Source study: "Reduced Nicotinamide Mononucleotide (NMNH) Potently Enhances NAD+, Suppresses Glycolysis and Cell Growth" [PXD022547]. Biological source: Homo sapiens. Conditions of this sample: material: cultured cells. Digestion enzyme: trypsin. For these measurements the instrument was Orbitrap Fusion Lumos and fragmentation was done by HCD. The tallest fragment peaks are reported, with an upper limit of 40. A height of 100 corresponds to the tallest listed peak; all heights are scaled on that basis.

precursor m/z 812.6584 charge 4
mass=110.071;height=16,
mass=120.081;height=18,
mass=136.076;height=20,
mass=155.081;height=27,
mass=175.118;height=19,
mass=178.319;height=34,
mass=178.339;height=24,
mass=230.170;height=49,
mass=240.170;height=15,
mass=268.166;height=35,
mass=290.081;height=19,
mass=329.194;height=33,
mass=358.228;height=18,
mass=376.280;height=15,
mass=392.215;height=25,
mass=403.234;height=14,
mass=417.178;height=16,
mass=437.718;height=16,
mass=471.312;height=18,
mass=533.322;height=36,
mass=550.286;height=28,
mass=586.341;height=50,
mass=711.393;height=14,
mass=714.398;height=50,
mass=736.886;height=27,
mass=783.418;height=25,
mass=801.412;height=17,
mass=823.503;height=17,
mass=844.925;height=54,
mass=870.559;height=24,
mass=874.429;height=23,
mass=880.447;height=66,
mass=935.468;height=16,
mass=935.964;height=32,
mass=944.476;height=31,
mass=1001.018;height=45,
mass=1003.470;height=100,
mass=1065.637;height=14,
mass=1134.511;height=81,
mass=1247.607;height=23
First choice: [TMT6plex]-QLDQC[Carbamidomethyl]EMILQASEYEDLEHK[TMT6plex]PGR, probability 0.99
Chemical formula: C133[13C]8H225N35[15N]2O46S2
Precursor mass error: -0.3 ppm
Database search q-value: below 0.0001
Species: Homo sapiens
Measured neutral mass: 3246.604 Da
Order taken from the database: Y14-D16, L17-E18, H19-K20, P21-G22
Marked peaks: 175.118 is y(1) +R; 329.194 is y(3) +PG; 823.503 is y(5) +HK[TMT6plex]; 1065.637 is y(7) +LE; 533.322 is y(7)++; 736.886 is y(10)++ +YED; 801.412 is y(11)++ +E; 844.925 is y(12)++ +S; 880.447 is y(13)++ +A; 944.476 is y(14)++ +Q; 1001.018 is y(15)++ +L; 358.228 is b(1) +[TMT6plex]-Q; 471.312 is b(2) +L; 586.341 is b(3) +D; 714.398 is b(4) +Q; 874.429 is b(5) +C[Carbamidomethyl]; 1003.470 is b(6) +E; 1134.511 is b(7) +M; 1247.607 is b(8) +I; 935.468 is y(14)-H2O++; 935.964 is y(14)-NH3++; 155.081 is int PG; 290.081 is int C[Carbamidomethyl]E; 110.071 is imm(H); 136.076 is imm(Y); 230.170 is cleaved tag